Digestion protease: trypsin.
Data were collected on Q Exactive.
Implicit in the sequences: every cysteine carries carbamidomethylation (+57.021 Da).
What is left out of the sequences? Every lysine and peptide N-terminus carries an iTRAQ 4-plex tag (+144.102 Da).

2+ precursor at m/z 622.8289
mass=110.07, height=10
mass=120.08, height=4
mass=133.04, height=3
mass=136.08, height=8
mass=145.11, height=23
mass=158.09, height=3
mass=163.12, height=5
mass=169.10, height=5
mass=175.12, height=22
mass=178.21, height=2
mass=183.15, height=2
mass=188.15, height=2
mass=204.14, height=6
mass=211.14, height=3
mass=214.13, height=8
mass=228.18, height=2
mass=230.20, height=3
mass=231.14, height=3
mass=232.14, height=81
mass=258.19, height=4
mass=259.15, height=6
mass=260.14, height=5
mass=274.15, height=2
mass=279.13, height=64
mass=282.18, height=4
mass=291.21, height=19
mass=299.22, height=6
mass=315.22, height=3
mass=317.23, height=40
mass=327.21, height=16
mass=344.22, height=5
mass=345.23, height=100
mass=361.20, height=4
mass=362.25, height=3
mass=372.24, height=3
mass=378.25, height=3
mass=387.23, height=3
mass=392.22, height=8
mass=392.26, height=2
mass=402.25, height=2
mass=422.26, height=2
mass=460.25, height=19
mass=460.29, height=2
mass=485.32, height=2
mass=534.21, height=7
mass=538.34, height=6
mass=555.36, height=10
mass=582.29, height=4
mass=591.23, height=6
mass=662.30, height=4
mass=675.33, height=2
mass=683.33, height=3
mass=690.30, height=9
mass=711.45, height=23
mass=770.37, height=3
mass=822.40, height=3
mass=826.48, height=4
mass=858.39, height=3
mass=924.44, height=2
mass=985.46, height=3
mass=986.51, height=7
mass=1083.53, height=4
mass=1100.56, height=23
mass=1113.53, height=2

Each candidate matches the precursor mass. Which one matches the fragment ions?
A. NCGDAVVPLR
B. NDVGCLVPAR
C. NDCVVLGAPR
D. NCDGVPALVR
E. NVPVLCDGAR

Chosen: D (NCDGVPALVR). Matched b and y ions stand at 5 for A, 5 for B, 5 for C, 10 for D and 3 for E.

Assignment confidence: confident
Annotation: 133.04 = immonium C(cam), 145.11 = whole tag, 158.09 = y1-NH3, 175.12 = y1, 259.15 = b1, 534.21 = b3, 538.34 = y5-NH3, 555.36 = y5, 591.23 = b4, 662.30 = a5, 690.30 = b5, 711.45 = y7, 826.48 = y8, 858.39 = b7, 986.51 = y9